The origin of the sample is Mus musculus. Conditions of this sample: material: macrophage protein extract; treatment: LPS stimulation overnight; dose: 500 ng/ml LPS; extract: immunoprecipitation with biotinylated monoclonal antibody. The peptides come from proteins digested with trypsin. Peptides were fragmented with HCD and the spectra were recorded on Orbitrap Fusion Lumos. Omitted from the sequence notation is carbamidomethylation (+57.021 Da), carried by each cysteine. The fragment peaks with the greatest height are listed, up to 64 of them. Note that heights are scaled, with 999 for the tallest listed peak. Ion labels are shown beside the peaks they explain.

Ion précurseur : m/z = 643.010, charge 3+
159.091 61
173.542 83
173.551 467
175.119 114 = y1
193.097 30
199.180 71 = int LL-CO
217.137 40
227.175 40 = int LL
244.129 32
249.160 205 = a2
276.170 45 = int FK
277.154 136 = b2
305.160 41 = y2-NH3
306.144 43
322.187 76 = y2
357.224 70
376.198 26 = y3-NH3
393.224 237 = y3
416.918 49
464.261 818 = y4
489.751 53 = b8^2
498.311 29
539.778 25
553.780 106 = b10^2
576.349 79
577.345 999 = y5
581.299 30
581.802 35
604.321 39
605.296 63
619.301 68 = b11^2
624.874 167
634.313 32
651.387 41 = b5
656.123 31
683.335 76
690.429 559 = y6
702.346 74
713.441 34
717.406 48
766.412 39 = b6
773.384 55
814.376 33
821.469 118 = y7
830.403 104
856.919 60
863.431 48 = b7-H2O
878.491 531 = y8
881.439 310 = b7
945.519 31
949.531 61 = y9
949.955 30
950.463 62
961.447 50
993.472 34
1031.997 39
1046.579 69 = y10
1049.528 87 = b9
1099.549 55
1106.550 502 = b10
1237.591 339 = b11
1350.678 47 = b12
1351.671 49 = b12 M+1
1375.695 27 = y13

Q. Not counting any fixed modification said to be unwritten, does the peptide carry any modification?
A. No, there is none to report.

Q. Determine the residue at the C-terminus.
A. Arginine, symbol R.

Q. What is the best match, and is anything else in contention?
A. LYFKVDDPAGMLLAAFR 0.99

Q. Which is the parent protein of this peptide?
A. Tapasin (Tapbp, Q9R233), residues 67 to 83.